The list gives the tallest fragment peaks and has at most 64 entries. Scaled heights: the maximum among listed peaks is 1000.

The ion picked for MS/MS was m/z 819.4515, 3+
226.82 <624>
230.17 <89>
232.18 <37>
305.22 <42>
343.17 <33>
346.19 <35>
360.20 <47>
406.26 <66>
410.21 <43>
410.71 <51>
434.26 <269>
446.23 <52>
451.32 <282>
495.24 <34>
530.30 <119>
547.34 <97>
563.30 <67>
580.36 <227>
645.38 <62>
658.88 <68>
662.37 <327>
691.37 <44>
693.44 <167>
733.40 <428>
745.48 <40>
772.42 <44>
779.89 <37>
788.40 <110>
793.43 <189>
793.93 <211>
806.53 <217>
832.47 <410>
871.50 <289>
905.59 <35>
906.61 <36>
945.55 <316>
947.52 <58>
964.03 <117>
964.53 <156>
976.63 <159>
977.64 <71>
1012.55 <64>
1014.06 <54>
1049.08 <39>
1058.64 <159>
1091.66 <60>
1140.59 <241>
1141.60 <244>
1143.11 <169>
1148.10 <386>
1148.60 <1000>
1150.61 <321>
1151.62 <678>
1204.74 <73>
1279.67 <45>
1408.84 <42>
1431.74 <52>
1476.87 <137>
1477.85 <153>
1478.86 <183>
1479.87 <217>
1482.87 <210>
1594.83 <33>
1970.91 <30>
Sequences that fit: {"(tmtpro)-EEVAINSLRPGDVIEVAAGGR": "near certain"}
Calculated monoisotopic mass: 2455.3355 Da; Precursor error: -1.2 ppm; Matched intensity: 30%; Backbone bonds with an ion: 9 of 20; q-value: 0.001; Stretches of unproven order: I5-R9, P10-D12, I14-E15, V16-A17, A18-R21
Annotated peaks:
| m/z | ion |
|---|---|
| 360.20 | y4 |
| 530.30 | y6 |
| 772.42 | y8 |
| 871.50 | y9 |
| 1140.59 | y12 |
| 947.52 | y19²⁺ |
| 434.26 | b1 |
| 563.30 | b2 |
| 662.37 | b3 |
| 733.40 | b4 |
| 658.88 | b9²⁺ |
| 793.43 | b12²⁺ |
| 964.03 | b15²⁺ |
| 1049.08 | b17²⁺ |
| 343.17 | y4-NH3 |
| 1279.67 | y13-NH3 |
| 406.26 | a1 |
| 305.22 | intact tag |
| 793.93 | b12²⁺ 13C |
| 964.53 | b15²⁺ 13C |
| 1141.60 | y12 13C |
Probable co-eluting peptide: (tmtpro)-EIDAVLIEK(tmtpro), 2+, precursor 819.50. Ions: y1 451.32, b2 547.34, y2 580.36, y3 693.44, y4 806.53, b5 832.47, y5 905.59, b6 945.55, b7 1058.64, y7 1091.66, y8 1204.74

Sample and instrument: The digestion used trypsin. The peptides were measured on Orbitrap Fusion Lumos.